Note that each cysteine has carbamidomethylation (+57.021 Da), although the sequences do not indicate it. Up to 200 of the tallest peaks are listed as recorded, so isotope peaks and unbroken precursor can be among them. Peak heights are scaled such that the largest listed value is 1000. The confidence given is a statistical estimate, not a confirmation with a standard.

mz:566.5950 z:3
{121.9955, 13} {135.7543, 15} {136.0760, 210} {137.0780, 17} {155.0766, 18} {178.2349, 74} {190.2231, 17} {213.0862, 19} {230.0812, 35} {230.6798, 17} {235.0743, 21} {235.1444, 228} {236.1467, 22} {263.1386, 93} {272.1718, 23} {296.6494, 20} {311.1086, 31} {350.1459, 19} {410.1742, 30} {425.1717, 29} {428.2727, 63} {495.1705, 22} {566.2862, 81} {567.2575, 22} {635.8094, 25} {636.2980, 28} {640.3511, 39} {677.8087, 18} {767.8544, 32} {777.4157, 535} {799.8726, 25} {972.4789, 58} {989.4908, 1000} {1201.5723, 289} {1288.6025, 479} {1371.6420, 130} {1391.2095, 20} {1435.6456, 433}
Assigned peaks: 136.08: Y immonium, 137.08: Y immonium iso1, 213.09: internal-PD, 235.07: internal-M(+15.99)S, 235.14: a2, 236.15: a2 iso1, 263.14: b2, 272.17: y2, 311.11: internal-YM(+15.99), 350.15: internal-PDH, 410.17: b3, 428.27: y3, 636.30: y11-NH3^2, 640.35: y5, 777.42: y6, 989.49: y8, 1201.57: y10, 1288.60: y11, 1371.64: y12-CH4SO, 1435.65: y12
Peptide: VYM(+15.99)SPDPDHPDRPR
Probability correct: 0.99
Also possible: none
PTMs: oxidation on M3
Molecular formula: C72H108N22O24S
Calculated monoisotopic mass: 1696.7628 Da
Cleavages seen: 8 of 13
From protein: Protein phosphatase methylesterase 1 (LOC113499450, A0A7E5W670)
Location: 61-74
Observed mass: 1696.763 Da
Residues whose order the peaks leave open: V1-Y2, P5-D6, P7-D8, P10-D11, P13-R14

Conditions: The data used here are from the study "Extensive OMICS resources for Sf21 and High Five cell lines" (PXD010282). The study's record names Spodoptera frugiperda and Trichoplusia ni. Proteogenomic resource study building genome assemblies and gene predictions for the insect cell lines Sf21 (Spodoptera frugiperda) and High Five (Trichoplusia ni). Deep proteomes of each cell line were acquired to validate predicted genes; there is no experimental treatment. Sample conditions: strain: High Five; material: cells; extract: tryptic peptides, high pH reversed-phase prefractionated; method: MaxQuant Andromeda peak list, HCD FTMS. For digestion, trypsin was used. Processing: isotope clusters collapsed and converted to charge 1; other peaks left as measured.